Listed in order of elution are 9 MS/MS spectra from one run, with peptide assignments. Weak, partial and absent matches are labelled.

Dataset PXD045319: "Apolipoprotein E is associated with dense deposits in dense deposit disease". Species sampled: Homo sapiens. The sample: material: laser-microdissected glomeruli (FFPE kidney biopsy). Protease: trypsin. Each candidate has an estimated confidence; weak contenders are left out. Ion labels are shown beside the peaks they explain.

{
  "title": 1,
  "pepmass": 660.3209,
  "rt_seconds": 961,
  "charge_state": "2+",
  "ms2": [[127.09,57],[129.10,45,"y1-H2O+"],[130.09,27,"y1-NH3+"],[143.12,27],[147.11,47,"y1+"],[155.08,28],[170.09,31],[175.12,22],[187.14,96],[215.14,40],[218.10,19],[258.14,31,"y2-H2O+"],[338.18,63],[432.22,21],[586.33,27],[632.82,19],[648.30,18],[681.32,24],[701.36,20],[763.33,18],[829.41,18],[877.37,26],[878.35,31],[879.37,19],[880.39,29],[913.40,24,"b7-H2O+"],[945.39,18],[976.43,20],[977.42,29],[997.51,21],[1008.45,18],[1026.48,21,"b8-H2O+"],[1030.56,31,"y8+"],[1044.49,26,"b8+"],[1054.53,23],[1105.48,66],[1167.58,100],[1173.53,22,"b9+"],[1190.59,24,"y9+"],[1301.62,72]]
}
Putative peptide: EC[Carbamidomethyl]C[Carbamidomethyl]EK[Methyl]PLLEK
P(correct): 0.30
Could also be: EC[Carbamidomethyl]C[Carbamidomethyl]E[Methyl]KPLLEK (prob. 0.10)
Too few site-determining ions to place the modification firmly.

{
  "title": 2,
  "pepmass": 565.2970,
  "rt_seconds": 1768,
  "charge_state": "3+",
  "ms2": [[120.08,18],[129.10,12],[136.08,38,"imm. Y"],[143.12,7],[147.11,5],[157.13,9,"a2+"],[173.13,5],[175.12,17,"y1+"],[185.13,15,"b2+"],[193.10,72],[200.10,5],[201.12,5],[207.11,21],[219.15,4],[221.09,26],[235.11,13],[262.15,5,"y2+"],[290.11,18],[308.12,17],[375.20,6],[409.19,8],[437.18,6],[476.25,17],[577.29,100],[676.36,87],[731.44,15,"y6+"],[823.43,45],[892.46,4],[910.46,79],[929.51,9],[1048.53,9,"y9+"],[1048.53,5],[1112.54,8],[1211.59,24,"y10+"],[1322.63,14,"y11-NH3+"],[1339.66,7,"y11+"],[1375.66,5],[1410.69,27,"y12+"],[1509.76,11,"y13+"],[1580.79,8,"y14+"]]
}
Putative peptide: IAVAQYSDDVK[Methyl]VESR
P(correct): 0.65
Could also be: IAVAQYSDDVKVE[Methyl]SR (prob. 0.20)
Too few site-determining ions to place the modification firmly.
Protein match: Collagen alpha-3(VI) chain (COL6A3, P12111)
Protein positions: 875-889

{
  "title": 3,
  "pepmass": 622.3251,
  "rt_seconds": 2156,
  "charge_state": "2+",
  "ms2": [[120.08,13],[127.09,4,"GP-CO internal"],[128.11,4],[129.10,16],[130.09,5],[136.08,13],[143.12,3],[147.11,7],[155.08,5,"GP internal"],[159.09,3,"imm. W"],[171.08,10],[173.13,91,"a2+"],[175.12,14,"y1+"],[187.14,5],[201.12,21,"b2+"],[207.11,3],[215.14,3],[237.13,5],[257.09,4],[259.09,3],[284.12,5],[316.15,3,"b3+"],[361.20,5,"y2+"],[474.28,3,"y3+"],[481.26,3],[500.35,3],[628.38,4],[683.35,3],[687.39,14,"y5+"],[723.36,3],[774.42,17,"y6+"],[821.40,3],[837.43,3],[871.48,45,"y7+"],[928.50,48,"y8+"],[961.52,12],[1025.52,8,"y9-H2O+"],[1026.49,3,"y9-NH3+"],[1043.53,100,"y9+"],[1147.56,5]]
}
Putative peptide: TVDGPSGK[Formyl]LWR
P(correct): 0.90
Could also be: none in contention
Modified residues: formylation on K8
Protein match: Glyceraldehyde-3-phosphate dehydrogenase (GAPDH, P04406)
Protein positions: 187-197
Stretches of unproven order: T1-V2, G7-K8

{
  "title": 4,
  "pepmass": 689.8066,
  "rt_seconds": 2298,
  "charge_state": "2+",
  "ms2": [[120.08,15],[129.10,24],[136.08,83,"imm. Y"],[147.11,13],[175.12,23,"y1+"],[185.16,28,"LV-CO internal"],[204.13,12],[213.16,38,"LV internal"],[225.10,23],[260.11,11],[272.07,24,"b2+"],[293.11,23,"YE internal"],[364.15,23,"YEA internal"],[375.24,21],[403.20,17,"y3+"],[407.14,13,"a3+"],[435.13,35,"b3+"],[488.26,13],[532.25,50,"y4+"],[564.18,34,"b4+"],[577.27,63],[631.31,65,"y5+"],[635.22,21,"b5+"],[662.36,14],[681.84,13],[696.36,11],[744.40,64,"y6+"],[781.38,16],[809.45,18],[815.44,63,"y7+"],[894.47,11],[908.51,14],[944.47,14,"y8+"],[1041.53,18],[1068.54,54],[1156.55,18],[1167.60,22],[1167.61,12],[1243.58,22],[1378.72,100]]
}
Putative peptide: C[Carbamidomethyl]Q[Ammonia-loss]YEALVENNR
P(correct): 0.75
Could also be: none in contention

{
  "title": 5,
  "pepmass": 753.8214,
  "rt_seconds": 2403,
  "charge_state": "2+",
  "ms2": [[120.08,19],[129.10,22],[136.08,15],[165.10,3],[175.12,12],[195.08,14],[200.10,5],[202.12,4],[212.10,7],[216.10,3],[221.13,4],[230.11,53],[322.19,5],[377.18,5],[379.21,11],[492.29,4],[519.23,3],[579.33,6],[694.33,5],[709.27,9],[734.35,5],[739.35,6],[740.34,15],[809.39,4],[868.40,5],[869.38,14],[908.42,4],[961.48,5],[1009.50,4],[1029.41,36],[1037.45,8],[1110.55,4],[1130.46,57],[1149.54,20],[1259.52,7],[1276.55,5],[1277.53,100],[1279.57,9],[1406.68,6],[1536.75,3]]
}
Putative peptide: no confident match

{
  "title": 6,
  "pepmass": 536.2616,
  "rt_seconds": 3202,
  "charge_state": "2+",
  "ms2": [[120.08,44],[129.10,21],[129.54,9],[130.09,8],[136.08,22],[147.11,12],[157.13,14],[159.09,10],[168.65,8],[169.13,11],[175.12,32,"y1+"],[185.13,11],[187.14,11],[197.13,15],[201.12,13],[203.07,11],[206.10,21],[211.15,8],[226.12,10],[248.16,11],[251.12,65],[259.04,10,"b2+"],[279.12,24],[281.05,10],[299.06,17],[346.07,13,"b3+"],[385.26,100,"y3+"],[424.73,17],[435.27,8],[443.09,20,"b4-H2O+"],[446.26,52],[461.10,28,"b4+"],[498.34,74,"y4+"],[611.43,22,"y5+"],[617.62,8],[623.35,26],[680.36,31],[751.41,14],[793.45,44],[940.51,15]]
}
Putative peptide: C[Pyro-carbamidomethyl]DSDILPLR
P(correct): 0.75
Could also be: none in contention

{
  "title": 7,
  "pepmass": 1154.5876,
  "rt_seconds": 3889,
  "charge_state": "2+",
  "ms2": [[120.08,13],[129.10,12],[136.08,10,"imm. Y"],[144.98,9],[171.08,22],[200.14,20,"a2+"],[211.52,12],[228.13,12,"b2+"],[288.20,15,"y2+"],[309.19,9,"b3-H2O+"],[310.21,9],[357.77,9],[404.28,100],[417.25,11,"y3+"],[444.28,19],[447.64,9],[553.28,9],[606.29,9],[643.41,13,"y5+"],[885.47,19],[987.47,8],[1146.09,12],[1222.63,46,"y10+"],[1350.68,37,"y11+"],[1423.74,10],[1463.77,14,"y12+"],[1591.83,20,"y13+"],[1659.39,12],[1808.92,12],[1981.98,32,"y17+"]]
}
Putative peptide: QVVSSSEQLQSYQ[Deamidated]AEIIELR
P(correct): 0.80
Could also be: none in contention

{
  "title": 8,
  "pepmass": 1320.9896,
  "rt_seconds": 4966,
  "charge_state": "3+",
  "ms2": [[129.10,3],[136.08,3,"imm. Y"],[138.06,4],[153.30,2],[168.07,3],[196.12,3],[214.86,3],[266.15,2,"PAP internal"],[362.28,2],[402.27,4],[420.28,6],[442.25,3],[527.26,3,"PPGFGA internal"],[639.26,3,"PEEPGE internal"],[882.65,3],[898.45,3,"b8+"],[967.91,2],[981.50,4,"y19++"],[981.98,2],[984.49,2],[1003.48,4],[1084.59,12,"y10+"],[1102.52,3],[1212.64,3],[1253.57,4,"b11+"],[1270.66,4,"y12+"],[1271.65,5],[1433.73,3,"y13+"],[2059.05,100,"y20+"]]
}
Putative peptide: VWLEDPASPEEPGEPAPVPPGFGAVYGEPDLVLEVSGR selected as M+2
P(correct): 0.60
Could also be: none in contention

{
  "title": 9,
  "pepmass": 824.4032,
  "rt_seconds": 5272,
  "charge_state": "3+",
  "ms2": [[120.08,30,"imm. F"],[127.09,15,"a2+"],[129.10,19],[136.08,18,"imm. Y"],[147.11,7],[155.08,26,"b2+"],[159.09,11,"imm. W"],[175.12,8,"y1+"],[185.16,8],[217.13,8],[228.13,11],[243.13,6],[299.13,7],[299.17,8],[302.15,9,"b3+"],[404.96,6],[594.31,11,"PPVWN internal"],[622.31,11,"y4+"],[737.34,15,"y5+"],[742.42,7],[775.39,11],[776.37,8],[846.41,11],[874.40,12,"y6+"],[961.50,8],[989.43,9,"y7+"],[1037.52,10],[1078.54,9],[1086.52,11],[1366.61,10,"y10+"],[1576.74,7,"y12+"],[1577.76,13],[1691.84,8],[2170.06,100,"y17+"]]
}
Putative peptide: GPFPPVWNPITYLDHN[Deamidated]NFWR
P(correct): 0.85
Could also be: none in contention
Modified residues: deamidation on N16
Protein match: Amine oxidase [flavin-containing] B (MAOB, P27338)
Protein positions: 101-120
Stretches of unproven order: G1-P2, P4-N8, P9-I10, T11-L13, N17-W19